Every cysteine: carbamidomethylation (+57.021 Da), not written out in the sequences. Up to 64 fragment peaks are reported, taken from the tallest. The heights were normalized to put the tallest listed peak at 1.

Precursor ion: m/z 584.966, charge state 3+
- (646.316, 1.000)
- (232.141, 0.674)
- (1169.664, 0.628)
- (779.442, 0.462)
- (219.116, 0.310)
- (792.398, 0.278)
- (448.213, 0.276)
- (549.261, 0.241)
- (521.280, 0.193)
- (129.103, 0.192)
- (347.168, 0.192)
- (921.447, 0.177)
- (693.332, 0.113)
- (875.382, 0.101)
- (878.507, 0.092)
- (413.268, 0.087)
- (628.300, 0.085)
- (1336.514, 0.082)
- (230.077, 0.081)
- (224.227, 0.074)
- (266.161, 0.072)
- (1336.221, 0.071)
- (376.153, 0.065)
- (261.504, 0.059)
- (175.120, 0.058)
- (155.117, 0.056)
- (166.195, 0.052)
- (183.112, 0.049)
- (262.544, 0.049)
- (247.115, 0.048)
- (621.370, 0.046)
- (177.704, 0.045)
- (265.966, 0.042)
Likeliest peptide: KHLIESAVNDPTTN(+0.98)GR (confidence 0.99)
Elemental formula: C73H121N23O27
Matched intensity: 56%
Order not fixed by the main ion series: K1-H2, L3-E5, S6-A7, N9-D10
Annotation: {"y1": 175.120, "int(ND)": 230.077, "y2": 232.141, "b2": 266.161, "y3": 347.168, "y4": 448.213, "y5": 549.261, "b5": 621.370, "y6-H2O": 628.300, "y6": 646.316, "b7": 779.442, "y8": 875.382, "b8": 878.507}

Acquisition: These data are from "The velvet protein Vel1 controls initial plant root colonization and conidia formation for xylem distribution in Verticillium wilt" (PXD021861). The analysed material came from Verticillium dahliae JR2. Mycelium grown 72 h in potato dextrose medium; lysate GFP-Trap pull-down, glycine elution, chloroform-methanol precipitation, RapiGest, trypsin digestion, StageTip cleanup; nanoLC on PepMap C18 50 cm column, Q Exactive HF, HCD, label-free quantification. Conditions of this sample: strain: JR2; material: mycelium; medium: potato dextrose medium; time: 72 h growth; extract: GFP-Trap affinity pull-down. Enzyme: trypsin. Note that the instrument was Q Exactive HF. Fragment peaks have been charge-reduced to 1+ wherever their charge could be determined.